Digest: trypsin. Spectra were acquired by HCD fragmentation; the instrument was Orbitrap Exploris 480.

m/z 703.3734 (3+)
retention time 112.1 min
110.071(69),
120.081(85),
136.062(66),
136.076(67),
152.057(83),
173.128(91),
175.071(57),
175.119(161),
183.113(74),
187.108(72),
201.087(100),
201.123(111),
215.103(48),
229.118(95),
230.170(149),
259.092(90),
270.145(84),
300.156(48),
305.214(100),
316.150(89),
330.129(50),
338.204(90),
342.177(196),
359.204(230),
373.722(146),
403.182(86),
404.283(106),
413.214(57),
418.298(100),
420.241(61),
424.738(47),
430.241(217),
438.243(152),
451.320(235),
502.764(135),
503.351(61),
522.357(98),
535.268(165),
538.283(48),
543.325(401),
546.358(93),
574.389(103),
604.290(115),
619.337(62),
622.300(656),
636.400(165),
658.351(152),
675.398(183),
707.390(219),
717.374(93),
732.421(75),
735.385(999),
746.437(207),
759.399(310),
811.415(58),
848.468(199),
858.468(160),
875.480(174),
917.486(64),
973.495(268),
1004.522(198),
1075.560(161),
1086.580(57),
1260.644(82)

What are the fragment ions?
175.119 [y1 +R] | 359.204 [y3 +PS] | 430.241 [y4 +A] | 543.325 [y5 +I] | 658.351 [y6 +D] | 759.399 [y7 +T] | 858.468 [y8 +V] | 973.495 [y9 +D] | 1086.580 [y10 +L] | 1260.644 [y12 +SS] | 420.241 [b1 +(tmtpro)-D] | 535.268 [b2 +D] | 622.300 [b3 +S] | 735.385 [b4 +I] | 848.468 [b5 +I] | 342.177 [y3-NH3] | 413.214 [y4-NH3] | 604.290 [b3-H2O] | 717.374 [b4-H2O] | 917.486 [b6-H2O] | 1004.522 [b7-H2O] | 707.390 [a4] | 173.128 [int. SI-CO] | 175.071 [int. SS] | 183.113 [int. SI-H2O] | 187.108 [int. DV-CO] | 201.123 [int. SI] | 215.103 [int. DV] | 229.118 [int. LD] | 300.156 [int. DIA] | 316.150 [int. DSI] | 403.182 [int. SSLD] | 305.214 [cleaved tag]

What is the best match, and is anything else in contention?
  (tmtpro)-DDSIISSLDVTDIAPSR - confident, 99%
Probable second peptide in the scan: (tmtpro)-LQEAEEAVEAVNAK(tmtpro) (3+, m/z 703.73): 451.320 [y1] | 522.357 [y2] | 546.358 [b2] | 636.400 [y3] | 675.398 [b3] | 746.437 [b4] | 875.480 [b5] | 1075.560 [b7]